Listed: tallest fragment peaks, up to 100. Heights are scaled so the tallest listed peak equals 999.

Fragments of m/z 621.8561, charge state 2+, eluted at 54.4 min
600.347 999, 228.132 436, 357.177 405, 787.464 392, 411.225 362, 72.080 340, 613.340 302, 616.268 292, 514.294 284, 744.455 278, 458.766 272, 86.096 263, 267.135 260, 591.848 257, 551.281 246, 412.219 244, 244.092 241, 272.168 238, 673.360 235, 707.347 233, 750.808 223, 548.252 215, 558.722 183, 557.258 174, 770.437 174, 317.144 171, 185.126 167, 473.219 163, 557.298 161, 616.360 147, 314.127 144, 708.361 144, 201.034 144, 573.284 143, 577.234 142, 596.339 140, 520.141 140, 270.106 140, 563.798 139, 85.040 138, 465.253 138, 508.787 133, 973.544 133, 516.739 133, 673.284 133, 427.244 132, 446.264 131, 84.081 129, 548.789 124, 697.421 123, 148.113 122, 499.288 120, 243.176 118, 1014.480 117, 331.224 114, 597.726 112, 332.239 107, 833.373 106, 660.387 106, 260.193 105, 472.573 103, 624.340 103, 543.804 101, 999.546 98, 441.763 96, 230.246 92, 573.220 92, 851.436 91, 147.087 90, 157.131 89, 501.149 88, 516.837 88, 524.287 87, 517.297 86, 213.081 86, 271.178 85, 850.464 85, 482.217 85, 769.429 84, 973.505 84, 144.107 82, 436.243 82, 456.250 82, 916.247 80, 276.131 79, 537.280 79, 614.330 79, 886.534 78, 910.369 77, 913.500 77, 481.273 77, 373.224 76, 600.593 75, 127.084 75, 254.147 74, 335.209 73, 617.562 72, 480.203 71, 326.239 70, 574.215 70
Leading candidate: LNEVK[Carbamyl]VADALK
Conf.: 0.90
Lower-ranked matches: none close
Mods: carbamylation on K5; Chemical formula: C54H95N15O18; Monoisotopic mass: 1241.6980 Da; Precursor mass error: -0.2 ppm; Matched intensity: 21%; Cleavages seen: 7 of 10; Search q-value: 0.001; Measured neutral mass: 1241.698 Da; Stretches of unproven order: L1-N2, D8-A9, L10-K11
Ions assigned: b(2) (228.132) | b(3) (357.177) | y(7) (787.464) | immonium V (72.080) | parent-NH3++ (613.340) | immonium L/I (86.096) | y(7)-NH3 (770.437) | y(6) (616.360) | y(4) (446.264) | immonium K-NH3 (84.081) | y(5)-H2O (499.288) | y(2) (260.193) | y(5) (517.297) | b(4) (456.250) | y(8) (886.534)

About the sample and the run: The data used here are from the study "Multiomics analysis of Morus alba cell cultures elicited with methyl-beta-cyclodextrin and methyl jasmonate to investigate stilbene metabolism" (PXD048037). Species of origin: Morus alba. Recorded for this sample: material: suspension culture cells; extract: total protein, phenol extraction, tryptic digest. The proteins underwent trypsin digestion. The spectra come from 6550 iFunnel Q-TOF LC/MS, and fragmentation was by CID.